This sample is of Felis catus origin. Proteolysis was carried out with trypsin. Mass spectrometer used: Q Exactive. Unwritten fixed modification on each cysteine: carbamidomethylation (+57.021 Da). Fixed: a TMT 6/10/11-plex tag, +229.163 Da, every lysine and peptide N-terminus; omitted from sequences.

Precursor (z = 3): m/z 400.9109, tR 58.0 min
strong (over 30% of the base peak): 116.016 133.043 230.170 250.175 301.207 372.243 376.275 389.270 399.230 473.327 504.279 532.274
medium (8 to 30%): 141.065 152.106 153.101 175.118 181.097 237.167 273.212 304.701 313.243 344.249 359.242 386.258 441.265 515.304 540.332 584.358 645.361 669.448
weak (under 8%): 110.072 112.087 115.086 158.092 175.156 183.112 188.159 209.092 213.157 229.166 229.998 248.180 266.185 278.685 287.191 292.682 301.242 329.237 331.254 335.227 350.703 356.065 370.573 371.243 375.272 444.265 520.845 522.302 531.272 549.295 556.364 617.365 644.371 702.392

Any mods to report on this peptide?
Yes. Mods: dehydration on T5.

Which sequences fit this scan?
AACLT(-h2o)PK (fairly confident, 90%)

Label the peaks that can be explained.
133.043 imm C(cam); 153.101 int(T(-h2o)P-CO); 181.097 int(T(-h2o)P); 230.170 cleaved tag; 237.167 y2²⁺; 273.212 a1; 278.685 y3²⁺; 301.207 b1; 335.227 y4²⁺; 344.249 a2; 372.243 b2; 376.275 y1; 473.327 y2; 504.279 a3; 532.274 b3; 556.364 y3; 617.365 a4; 645.361 b4; 669.448 y4

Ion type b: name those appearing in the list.
b1, b2, b3 and b4.

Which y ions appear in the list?
y1, y2, y3 and y4.